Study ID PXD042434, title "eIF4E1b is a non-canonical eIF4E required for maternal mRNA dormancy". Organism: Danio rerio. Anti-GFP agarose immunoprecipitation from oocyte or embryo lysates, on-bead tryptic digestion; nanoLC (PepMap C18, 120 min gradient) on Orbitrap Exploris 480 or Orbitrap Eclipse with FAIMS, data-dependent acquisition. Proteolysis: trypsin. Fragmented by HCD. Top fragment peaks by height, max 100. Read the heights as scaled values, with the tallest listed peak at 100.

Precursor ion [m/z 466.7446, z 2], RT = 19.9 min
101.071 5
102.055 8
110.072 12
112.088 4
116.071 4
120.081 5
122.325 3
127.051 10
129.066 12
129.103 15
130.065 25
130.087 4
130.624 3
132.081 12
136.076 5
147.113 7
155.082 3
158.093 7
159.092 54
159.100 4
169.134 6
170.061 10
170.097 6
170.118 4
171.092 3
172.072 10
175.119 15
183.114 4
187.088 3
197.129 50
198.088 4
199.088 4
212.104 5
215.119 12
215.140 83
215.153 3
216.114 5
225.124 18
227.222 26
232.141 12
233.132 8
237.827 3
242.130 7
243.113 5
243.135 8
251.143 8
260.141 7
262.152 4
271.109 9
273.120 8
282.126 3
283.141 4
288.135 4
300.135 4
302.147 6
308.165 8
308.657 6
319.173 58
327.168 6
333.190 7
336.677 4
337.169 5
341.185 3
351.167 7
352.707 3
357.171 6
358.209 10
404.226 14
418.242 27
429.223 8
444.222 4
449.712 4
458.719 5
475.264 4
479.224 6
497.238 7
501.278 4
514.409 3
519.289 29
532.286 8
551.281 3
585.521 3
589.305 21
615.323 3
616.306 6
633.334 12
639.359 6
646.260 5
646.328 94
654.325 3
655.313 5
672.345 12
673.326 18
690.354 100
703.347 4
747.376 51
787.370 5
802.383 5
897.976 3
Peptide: EIGNTVSGR (confidence 99%)
Calculated monoisotopic mass: 931.4723 Da
Error: +2.5 ppm
Intensity explained: 41%
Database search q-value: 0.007
Protein match: Histone deacetylase complex subunit SAP18 (sap18, Q6PC41)
Taxon: Danio rerio
Precursor neutral mass: 931.475 Da
Residues whose order the peaks leave open: E1-I2
Assignments:
175.119,y1+
232.141,y2+
319.173,y3+
418.242,y4+
519.289,y5+
633.334,y6+
690.354,y7+
243.135,b2+
158.093,y1-NH3+
302.147,y3-NH3+
501.278,y5-H2O+
251.143,y5-H2O++
615.323,y6-H2O+
616.306,y6-NH3+
308.165,y6-H2O++
308.657,y6-NH3++
672.345,y7-H2O+
673.326,y7-NH3+
336.677,y7-H2O++
337.169,y7-NH3++
225.124,b2-H2O+
497.238,b5-H2O+
102.055,a1+
215.140,a2+
273.120,int GNT
112.088,R-NH3 immonium